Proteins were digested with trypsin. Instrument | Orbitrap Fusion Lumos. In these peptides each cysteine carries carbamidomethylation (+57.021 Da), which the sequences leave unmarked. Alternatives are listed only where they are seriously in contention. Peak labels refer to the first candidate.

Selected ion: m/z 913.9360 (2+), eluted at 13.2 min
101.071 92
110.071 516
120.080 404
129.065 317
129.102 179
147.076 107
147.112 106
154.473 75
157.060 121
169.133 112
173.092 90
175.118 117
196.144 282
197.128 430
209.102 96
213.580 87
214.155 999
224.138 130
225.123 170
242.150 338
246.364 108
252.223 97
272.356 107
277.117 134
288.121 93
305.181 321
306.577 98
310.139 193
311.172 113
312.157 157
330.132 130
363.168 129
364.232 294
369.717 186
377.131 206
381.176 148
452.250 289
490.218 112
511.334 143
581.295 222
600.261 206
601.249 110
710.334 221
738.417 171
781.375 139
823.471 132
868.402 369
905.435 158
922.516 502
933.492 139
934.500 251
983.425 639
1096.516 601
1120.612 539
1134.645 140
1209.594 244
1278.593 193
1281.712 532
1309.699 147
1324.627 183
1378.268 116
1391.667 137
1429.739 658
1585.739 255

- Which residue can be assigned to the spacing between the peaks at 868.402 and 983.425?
  With a residue mass of 115.027, aspartate (D) matches the gap of 115.023.

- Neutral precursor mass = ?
  By the relation M = (m/z − 1.00728) × 2, M is 1825.857 Da.

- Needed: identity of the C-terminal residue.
  K, that is, lysine.

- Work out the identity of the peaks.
  y1+ 147.112, y3+ 305.181, y4+ 452.250, y5+ 581.295, y6+ 710.334, y7+ 781.375, y8+ 868.402, y9+ 983.425, y10+ 1096.516, y11+ 1209.594, y12+ 1324.627, b2+ 242.150, y1-H2O+ 129.102, b2-H2O+ 224.138, b2-NH3+ 225.123, b3-H2O+ 311.172, b3-NH3+ 312.157, b6-H2O+ 600.261, b6-NH3+ 601.249, a1+ 101.071, a2+ 214.155, internal EF 277.117, internal SSSD 377.131, immonium F 120.080

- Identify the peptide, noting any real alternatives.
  {"QISSSDILDSAEEFSAK": "99%"}

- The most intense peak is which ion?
  m/z 214.155 corresponds to a2+, i.e. the first 2 residues (QI), charge 1+, minus CO.

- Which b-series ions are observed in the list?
  b2.

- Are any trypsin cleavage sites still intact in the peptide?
  Missed cleavages: none.

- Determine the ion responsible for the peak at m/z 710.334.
  m/z 710.334 is due to y6+, that is, the last 6 residues (EEFSAK), charge 1+.